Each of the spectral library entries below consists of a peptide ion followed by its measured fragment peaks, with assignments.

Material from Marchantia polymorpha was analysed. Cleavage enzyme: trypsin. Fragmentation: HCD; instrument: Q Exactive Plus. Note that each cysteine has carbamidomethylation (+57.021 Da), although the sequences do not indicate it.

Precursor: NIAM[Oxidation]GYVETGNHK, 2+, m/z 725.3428
110.071 7 imm. H
129.102 5 y1-H2O
138.055 8
147.112 8 y1
155.117 6
183.113 9
200.139 100 a2
202.052 8
219.079 12 int AM[Oxidation]
228.134 51 b2
276.100 4 int AM[Oxidation]G
282.144 5 b3-NH3
284.171 8 y2
299.170 28 b3
446.206 10 b4
455.234 10 y4
502.740 4 y9²⁺
556.282 21 y5
576.260 11 y10²⁺
579.777 12 y11-CH4SO²⁺
602.777 4 y11-H2O²⁺
611.777 28 y11²⁺
616.771 6
667.304 5
668.312 6
685.325 23 y6
692.816 5
693.338 10 parent-CH4SO²⁺
767.371 4 y7-NH3
784.391 26 y7
947.450 11 y8
986.474 6 y9-H2O
987.447 4 y9-NH3
1004.479 52 y9
1087.509 16 y10-CH4SO
1133.511 4
1151.509 24 y10
1158.555 25 y11-CH4SO
1159.542 6
1222.549 36 y11
Estimated probability: 99%